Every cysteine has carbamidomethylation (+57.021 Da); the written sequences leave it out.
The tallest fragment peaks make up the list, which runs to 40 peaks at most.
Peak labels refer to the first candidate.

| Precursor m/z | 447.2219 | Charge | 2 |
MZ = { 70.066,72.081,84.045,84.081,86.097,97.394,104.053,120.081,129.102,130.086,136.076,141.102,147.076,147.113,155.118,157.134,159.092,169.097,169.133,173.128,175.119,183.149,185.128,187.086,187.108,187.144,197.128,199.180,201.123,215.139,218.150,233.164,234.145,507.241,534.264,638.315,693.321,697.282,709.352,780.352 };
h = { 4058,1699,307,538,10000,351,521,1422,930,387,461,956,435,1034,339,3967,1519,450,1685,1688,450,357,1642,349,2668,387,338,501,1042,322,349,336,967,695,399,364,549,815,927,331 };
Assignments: 147.113 = y1 +K, 234.145 = y2 +S, 507.241 = y5 +SAD, 693.321 = y6 +W, 780.352 = y7 +S, 201.123 = b2 +LS, 129.102 = y1-H2O, 130.086 = y1-NH3, 173.128 = a2, 84.081 = K-NH3 immonium, 86.097 = L/I immonium, 159.092 = W immonium
Peptide: LSWSADSK
ID confidence: fairly high
Elemental formula: C39H60N10O14 | Calculated monoisotopic mass: 892.4290 Da | Precursor mass error: +0.2 ppm | Termini: one end was not made by the enzyme

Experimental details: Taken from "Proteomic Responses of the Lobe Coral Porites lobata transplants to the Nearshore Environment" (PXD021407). Sample: Porites lobata. Experimental condition: material: coral fragment; extract: host S9 post-mitochondrial protein fraction, tryptic digest. Protease used: trypsin. Fragmentation by HCD; spectra measured on Q Exactive.